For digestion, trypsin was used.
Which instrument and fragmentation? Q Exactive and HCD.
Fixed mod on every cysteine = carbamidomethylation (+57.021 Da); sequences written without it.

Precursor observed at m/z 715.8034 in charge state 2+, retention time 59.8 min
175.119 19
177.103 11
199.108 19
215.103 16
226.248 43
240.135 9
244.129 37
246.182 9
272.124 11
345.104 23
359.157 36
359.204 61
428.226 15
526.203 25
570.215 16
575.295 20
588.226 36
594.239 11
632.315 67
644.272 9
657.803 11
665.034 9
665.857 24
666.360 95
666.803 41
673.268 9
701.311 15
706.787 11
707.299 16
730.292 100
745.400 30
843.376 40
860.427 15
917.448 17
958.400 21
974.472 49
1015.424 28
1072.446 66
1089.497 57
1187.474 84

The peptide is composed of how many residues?
It has 14 residues.

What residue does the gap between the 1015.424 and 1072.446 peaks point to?
It works out to 57.022, which fits glycine (G) (residue mass 57.021).

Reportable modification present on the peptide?
Yes - phosphorylation on S11.

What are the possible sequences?
SGVDGGDIGFS[Phospho]PSR (very high)

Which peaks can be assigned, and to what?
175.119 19 y1
177.103 11 unknown
199.108 19 unknown
215.103 16 VD internal
226.248 43 unknown
240.135 9 unknown
244.129 37 b3
246.182 9 unknown
272.124 11 GVD internal
345.104 23 DGGD internal
359.157 36 b4
359.204 61 y3
428.226 15 y4-H3PO4
526.203 25 y4
570.215 16 b7-H2O
575.295 20 y5-H3PO4
588.226 36 b7
594.239 11 y11++
632.315 67 y6-H3PO4
644.272 9 unknown
657.803 11 unknown
665.034 9 unknown
665.857 24 unknown
666.360 95 unknown
666.803 41 unknown
673.268 9 y5
701.311 15 b8
706.787 11 unknown
707.299 16 unknown
730.292 100 y6
745.400 30 y7-H3PO4
843.376 40 y7
860.427 15 y8-H3PO4
917.448 17 y9-H3PO4
958.400 21 y8
974.472 49 y10-H3PO4
1015.424 28 y9
1072.446 66 y10
1089.497 57 y11-H3PO4
1187.474 84 y11

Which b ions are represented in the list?
b3, b4, b7 and b8.